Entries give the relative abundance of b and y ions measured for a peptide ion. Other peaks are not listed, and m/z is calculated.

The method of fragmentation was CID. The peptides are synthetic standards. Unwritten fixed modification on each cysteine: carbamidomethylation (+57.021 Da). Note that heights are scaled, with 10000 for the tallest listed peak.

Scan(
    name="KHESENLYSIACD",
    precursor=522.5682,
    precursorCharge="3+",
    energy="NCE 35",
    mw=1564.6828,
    peaks=[(198.106,12,"b3++"),(266.161,21,"b2+"),(294.075,2180,"y2+"),(306.143,12,"b5++"),(363.164,18,"b6++"),(365.113,663,"y3+"),(395.204,35,"b3+"),(419.706,133,"b7++"),(478.197,3799,"y4+"),(501.238,511,"b8++"),(544.754,291,"b9++"),(565.229,174,"y5+"),(601.296,2303,"b10++"),(611.278,26,"b5+"),(636.815,6553,"b11++"),(716.830,10000,"b12++"),(719.301,238,"y12++"),(725.321,54,"b6+"),(728.292,111,"y6+"),(838.405,17,"b7+"),(841.376,23,"y7+"),(955.419,4,"y8+"),(1001.469,19,"b8+"),(1088.501,11,"b9+"),(1201.585,8,"b10+"),(1272.622,2,"b11+")]
)

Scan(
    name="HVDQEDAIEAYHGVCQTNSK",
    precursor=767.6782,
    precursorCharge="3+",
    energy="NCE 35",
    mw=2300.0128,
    peaks=[(234.145,98,"y2+"),(237.135,641,"b2+"),(289.151,73,"y5++"),(305.135,13,"b5++"),(348.188,130,"y3+"),(352.162,307,"b3+"),(362.648,150,"b6++"),(369.166,85,"y6++"),(398.167,163,"b7++"),(447.211,21,"y8++"),(449.235,301,"y4+"),(454.709,305,"b8++"),(480.220,181,"b4+"),(515.740,1626,"y9++"),(519.230,512,"b9++"),(554.749,118,"b10++"),(577.294,157,"y5+"),(597.272,381,"y10++"),(609.263,266,"b5+"),(632.791,657,"y11++"),(636.281,69,"b11++"),(697.312,426,"y12++"),(704.810,1161,"b12++"),(724.290,1142,"b6+"),(733.321,685,"b13++"),(737.325,1171,"y6+"),(753.854,88,"y13++"),(782.855,573,"b14++"),(795.327,660,"b7+"),(836.393,649,"y7+"),(846.886,265,"y15++"),(862.870,373,"b15++"),(893.415,3318,"y8+"),(908.411,882,"b8+"),(926.900,501,"b16++"),(1030.474,1642,"y9+"),(1032.950,10000,"y18++"),(1034.445,2290,"b18++"),(1037.453,828,"b9+"),(1082.484,2683,"y19++"),(1108.491,765,"b10+"),(1193.537,586,"y10+"),(1264.574,289,"y11+"),(1271.554,1367,"b11+"),(1393.616,352,"y12+"),(1465.634,33,"b13+"),(1506.701,79,"y13+"),(1564.703,38,"b14+"),(1577.738,69,"y14+"),(1724.733,45,"b15+")]
)

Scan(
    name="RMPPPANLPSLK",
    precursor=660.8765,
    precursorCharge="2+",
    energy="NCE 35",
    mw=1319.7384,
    peaks=[(260.197,1698,"y2+"),(288.149,1647,"b2+"),(325.676,244,"b6++"),(336.208,40,"y6++"),(347.229,401,"y3+"),(382.697,721,"b7++"),(385.202,531,"b3+"),(420.253,80,"y8++"),(439.239,2152,"b8++"),(444.282,7300,"y4+"),(468.779,645,"y9++"),(482.254,587,"b4+"),(487.766,849,"b9++"),(517.306,775,"y10++"),(531.282,1422,"b10++"),(557.366,957,"y5+"),(579.307,844,"b5+"),(582.826,878,"y11++"),(587.824,2067,"b11++"),(650.344,1302,"b6+"),(671.409,428,"y6+"),(742.446,138,"y7+"),(764.387,3586,"b7+"),(839.499,649,"y8+"),(877.471,10000,"b8+"),(936.551,777,"y9+"),(974.524,93,"b9+"),(1033.604,3652,"y10+"),(1061.556,1617,"b10+"),(1164.645,1145,"y11+"),(1174.640,2756,"b11+")]
)

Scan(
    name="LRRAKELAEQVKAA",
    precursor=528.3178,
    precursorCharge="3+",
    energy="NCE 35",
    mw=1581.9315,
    peaks=[(161.092,193,"y2+"),(249.169,24,"b4++"),(270.192,91,"b2+"),(289.187,398,"y3+"),(313.216,331,"b5++"),(323.182,27,"y6++"),(377.738,263,"b6++"),(388.255,168,"y4+"),(415.243,157,"y8++"),(426.294,404,"b3+"),(434.280,496,"b7++"),(469.798,847,"b8++"),(497.331,873,"b4+"),(516.314,775,"y5+"),(534.320,370,"b9++"),(579.330,61,"y11++"),(598.349,2639,"b10++"),(625.426,368,"b5+"),(645.357,97,"y6+"),(647.883,10000,"b11++"),(657.380,605,"y12++"),(711.931,4163,"b12++"),(716.394,165,"y7+"),(735.431,55,"y13++"),(747.449,230,"b13++"),(754.468,113,"b6+"),(829.478,615,"y8+"),(867.552,96,"b7+"),(938.589,14,"b8+"),(958.520,38,"y9+"),(1067.632,10,"b9+"),(1086.615,11,"y10+"),(1195.691,9,"b10+")]
)